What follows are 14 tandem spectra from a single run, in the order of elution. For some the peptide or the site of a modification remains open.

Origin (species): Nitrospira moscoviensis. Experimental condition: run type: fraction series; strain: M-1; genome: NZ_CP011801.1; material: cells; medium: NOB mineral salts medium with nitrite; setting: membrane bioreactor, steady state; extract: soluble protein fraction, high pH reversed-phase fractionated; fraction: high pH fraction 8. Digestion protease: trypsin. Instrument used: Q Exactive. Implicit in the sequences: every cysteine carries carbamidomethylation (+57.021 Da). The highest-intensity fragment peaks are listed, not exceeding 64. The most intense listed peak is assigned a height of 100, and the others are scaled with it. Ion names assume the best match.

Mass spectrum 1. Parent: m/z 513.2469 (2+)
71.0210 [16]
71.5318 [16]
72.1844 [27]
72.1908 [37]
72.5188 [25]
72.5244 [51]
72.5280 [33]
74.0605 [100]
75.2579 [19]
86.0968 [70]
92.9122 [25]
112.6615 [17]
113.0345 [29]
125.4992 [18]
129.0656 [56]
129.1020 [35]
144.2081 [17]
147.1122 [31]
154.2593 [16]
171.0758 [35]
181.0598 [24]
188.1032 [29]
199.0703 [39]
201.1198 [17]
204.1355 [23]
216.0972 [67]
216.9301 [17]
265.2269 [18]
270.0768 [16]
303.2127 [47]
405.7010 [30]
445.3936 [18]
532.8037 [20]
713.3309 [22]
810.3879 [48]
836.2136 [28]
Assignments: none made
Plausible peptides: no reliable match

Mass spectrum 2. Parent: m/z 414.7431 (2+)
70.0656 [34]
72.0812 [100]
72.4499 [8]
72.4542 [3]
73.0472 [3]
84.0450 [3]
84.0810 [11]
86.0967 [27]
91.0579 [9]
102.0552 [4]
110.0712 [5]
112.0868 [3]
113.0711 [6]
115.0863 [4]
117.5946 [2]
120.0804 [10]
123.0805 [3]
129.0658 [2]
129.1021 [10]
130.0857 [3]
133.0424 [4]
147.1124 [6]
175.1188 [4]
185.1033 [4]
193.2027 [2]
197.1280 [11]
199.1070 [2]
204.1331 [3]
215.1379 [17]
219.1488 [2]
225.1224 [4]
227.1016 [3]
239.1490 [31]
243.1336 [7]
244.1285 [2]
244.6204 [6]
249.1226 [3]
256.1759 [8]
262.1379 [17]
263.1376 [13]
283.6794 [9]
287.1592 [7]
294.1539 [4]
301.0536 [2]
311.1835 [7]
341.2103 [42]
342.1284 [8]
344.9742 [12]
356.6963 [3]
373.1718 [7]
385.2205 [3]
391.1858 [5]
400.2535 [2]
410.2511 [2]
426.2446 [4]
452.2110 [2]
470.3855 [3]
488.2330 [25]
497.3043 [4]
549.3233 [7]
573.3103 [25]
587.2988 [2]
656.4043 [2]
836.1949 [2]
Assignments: none made
Plausible peptides: no peptide assigned

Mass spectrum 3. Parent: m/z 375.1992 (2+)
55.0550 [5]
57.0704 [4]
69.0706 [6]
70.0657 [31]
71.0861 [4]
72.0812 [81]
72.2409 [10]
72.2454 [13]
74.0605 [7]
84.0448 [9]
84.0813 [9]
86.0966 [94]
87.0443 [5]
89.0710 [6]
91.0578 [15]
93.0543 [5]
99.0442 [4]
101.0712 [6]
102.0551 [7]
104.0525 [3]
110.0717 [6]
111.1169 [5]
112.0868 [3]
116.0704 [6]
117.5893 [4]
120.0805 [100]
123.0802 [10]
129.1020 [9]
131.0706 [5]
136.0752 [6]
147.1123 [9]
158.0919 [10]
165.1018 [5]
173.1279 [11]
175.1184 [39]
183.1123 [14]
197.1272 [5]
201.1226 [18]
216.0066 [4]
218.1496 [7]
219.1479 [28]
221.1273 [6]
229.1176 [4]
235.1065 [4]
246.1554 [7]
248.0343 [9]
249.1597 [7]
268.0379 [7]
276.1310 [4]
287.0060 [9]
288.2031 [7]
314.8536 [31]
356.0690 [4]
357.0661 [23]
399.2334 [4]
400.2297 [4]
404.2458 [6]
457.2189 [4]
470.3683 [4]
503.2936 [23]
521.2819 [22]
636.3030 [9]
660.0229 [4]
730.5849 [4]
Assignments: none made
Plausible peptides: not identified

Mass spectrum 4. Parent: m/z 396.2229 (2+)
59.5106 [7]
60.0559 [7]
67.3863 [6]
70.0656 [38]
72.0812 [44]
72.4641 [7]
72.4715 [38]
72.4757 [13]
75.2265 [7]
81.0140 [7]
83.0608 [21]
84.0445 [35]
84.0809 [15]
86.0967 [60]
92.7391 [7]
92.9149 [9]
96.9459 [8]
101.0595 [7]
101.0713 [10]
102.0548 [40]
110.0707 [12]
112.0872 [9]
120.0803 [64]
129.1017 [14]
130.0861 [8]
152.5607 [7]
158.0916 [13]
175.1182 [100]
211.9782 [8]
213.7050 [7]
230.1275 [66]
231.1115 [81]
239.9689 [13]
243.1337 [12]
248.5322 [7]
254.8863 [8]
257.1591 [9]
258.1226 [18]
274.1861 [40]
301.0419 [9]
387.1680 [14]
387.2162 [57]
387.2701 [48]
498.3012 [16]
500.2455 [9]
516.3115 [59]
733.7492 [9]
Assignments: none made
Plausible peptides: none found

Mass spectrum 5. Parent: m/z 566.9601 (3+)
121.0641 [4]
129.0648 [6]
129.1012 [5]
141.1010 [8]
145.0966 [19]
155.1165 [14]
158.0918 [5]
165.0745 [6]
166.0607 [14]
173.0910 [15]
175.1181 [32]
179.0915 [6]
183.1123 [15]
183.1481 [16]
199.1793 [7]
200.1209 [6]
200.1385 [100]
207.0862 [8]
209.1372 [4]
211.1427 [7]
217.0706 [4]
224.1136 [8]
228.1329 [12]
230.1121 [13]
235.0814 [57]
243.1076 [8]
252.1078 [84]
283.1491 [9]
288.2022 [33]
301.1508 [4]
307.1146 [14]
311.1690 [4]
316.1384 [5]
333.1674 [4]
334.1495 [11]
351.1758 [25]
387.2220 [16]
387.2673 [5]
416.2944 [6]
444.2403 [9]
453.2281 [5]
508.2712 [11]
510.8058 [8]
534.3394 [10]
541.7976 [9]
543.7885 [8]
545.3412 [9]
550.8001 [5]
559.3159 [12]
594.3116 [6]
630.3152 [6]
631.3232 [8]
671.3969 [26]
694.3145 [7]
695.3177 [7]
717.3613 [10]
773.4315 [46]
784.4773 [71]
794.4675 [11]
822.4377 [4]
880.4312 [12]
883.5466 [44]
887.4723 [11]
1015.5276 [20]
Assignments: none made
Plausible peptides: unassigned
A peptide near this m/z would explain some peaks: NHVIHFLVR [z=2] - 175.1181 is y1+, 252.1078 is b2+, 351.1758 is b3+, 534.3394 is y4+, 671.3969 is y5+, 784.4773 is y6+, 883.5466 is y7+

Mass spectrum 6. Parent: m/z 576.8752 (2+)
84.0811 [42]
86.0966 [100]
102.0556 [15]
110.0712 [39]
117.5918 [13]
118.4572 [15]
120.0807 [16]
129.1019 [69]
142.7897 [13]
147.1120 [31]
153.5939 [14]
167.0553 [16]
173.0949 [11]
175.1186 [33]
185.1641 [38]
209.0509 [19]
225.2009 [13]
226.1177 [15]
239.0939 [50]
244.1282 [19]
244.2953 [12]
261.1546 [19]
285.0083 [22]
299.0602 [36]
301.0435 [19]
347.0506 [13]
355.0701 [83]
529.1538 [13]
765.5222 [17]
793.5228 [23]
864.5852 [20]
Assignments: 147.1120 is y1+ +K, 261.1546 is y2+ +N, 793.5228 is b7+, 129.1019 is y1-H2O+, 244.1282 is y2-NH3+, 84.0811 is immonium K-NH3, 86.0966 is immonium L/I
Plausible peptides: {"RIPVLTLVNK": "more likely than not"}

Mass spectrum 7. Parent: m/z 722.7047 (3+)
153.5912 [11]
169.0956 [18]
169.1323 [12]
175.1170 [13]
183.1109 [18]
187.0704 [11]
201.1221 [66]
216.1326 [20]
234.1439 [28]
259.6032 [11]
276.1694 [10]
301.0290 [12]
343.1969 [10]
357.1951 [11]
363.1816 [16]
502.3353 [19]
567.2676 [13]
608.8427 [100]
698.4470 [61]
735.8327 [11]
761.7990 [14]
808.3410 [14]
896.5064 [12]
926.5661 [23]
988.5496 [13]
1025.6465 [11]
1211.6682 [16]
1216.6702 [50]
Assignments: 502.3353 is y5+, 698.4470 is y7+ +PV, 926.5661 is y9+ +DL, 1025.6465 is y10+ +V, 808.3410 is b8+
Plausible peptides: {"GSFKGESDFGEVDLPVGGLKK": "highly likely"}
Monoisotopic mass: 2165.1004 Da

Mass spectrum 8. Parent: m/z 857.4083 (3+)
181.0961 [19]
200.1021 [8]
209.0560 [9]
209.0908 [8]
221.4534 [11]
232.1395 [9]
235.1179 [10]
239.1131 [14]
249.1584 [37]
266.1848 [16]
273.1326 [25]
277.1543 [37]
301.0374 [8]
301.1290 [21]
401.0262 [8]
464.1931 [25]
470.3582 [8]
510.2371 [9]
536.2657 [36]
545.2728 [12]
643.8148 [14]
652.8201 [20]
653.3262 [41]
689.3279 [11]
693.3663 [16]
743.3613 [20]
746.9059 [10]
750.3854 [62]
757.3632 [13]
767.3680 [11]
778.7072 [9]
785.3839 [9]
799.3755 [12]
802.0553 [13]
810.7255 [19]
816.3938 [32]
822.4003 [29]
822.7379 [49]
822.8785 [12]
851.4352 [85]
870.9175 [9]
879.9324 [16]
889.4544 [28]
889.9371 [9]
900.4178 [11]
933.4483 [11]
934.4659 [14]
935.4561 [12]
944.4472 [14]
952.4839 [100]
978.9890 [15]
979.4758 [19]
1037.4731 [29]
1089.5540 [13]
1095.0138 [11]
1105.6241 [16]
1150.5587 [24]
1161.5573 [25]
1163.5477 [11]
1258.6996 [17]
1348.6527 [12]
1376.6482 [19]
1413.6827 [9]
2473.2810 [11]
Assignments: none made
Plausible peptides: unknown

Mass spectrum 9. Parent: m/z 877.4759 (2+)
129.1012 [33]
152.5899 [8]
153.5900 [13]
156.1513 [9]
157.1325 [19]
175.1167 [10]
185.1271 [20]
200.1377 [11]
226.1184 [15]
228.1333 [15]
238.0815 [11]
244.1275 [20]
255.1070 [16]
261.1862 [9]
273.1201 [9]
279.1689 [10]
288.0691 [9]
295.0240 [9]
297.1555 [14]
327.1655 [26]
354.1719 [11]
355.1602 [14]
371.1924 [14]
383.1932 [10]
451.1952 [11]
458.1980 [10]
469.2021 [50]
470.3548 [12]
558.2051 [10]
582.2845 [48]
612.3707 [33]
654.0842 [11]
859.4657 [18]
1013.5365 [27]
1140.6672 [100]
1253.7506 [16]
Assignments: none made
Plausible peptides: unassigned

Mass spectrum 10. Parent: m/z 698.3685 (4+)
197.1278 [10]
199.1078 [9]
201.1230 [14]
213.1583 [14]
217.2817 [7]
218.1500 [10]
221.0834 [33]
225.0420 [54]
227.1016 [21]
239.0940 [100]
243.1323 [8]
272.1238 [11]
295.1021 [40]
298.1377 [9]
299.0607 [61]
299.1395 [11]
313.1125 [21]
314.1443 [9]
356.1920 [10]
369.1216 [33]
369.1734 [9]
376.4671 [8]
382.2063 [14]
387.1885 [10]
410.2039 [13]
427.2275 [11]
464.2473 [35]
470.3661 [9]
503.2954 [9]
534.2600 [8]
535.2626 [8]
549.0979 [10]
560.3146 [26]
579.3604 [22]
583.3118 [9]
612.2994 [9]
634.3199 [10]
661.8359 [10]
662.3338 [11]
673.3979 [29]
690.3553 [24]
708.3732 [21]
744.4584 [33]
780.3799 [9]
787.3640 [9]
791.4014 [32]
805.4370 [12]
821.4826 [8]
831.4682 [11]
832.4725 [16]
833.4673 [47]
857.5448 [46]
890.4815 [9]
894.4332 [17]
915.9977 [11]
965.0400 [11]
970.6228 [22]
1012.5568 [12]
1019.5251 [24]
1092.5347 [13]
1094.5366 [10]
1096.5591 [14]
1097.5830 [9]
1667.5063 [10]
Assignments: none made
Plausible peptides: no peptide assigned
A peptide near this m/z would explain some peaks: LGANAILGVSLAVAK [z=2] - 218.1500 is y2+, 356.1920 is b4+, 427.2275 is b5+, 744.4584 is y8+, 857.5448 is y9+, 970.6228 is y10+

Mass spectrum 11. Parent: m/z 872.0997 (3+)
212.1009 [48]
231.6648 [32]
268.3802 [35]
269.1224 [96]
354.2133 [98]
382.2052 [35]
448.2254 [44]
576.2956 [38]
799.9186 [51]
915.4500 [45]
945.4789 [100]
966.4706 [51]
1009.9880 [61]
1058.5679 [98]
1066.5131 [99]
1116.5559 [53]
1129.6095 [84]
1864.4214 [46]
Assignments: none made
Plausible peptides: no reliable match

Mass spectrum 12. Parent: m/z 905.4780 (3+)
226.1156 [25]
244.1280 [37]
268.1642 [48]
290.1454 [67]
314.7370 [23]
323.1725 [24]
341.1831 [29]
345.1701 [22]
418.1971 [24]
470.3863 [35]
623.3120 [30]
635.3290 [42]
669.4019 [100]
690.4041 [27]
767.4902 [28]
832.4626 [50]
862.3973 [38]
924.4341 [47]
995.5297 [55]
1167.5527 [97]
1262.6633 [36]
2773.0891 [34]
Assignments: none made
Plausible peptides: no reliable match

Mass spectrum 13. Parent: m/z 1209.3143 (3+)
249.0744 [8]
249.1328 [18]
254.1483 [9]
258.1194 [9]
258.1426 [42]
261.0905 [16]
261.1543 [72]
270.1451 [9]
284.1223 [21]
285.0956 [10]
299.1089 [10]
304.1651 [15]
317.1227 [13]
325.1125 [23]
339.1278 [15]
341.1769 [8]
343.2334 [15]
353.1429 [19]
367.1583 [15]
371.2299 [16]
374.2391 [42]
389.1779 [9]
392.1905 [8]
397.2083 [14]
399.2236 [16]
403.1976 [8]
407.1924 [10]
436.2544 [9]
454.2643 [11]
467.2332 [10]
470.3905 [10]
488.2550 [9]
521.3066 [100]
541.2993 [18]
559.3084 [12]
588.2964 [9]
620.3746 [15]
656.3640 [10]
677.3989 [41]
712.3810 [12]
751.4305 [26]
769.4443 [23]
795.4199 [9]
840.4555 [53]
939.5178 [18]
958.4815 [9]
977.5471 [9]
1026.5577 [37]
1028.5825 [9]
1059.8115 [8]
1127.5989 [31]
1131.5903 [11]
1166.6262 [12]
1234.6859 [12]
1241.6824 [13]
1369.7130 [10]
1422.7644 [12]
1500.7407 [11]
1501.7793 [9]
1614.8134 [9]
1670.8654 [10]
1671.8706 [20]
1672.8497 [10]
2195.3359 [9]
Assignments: none made
Plausible peptides: none found

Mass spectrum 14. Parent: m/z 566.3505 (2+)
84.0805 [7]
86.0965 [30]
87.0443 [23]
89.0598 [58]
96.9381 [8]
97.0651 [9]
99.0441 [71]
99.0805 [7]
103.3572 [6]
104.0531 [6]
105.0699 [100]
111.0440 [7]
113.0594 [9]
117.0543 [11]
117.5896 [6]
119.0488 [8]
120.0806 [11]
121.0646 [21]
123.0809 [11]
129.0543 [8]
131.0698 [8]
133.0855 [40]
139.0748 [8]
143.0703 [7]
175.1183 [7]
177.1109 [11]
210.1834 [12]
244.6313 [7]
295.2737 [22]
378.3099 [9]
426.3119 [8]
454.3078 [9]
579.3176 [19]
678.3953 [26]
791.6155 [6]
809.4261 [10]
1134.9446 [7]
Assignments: 175.1183 is y1+ +R, 678.3953 is y6+, 454.3078 is b4+, 86.0965 is immonium L/I, 120.0806 is immonium F
Plausible peptides: {"RLALFGSVLR": "about even"}